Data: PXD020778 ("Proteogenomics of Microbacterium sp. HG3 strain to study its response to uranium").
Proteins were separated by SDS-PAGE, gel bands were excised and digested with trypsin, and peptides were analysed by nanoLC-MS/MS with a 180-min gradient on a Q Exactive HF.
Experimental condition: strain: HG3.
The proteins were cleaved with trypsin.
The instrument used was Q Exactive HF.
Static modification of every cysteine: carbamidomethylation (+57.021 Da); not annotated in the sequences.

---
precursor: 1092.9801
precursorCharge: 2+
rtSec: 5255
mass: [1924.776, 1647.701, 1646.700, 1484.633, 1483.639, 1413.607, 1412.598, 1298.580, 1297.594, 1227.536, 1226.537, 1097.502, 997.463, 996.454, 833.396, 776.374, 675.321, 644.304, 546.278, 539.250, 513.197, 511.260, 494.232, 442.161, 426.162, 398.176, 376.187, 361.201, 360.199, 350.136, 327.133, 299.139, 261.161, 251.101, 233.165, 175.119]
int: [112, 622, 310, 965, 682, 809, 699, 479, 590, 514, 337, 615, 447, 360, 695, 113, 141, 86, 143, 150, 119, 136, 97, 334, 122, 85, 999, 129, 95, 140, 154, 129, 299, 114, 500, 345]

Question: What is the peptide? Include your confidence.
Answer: LFDYYADAETYGTENAWR - near certain, 99%

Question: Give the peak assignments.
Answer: 175.119 y1; 233.165 a2; 261.161 b2; 299.139 int. YY-CO; 327.133 int. YY; 350.136 int. YAD; 361.201 y2; 376.187 b3; 442.161 int. DYY; 513.197 int. DYYA; 539.250 b4; 546.278 y4; 675.321 y5; 776.374 y6; 833.396 y7; 996.454 y8; 997.463 y8 M+1; 1097.502 y9; 1226.537 y10; 1297.594 y11; 1412.598 y12; 1413.607 y12 M+1; 1483.639 y13; 1484.633 y13 M+1; 1646.700 y14; 1924.776 y16

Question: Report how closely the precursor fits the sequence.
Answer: Taking 1092.9791 as the calculated m/z, the error equals +0.9 ppm.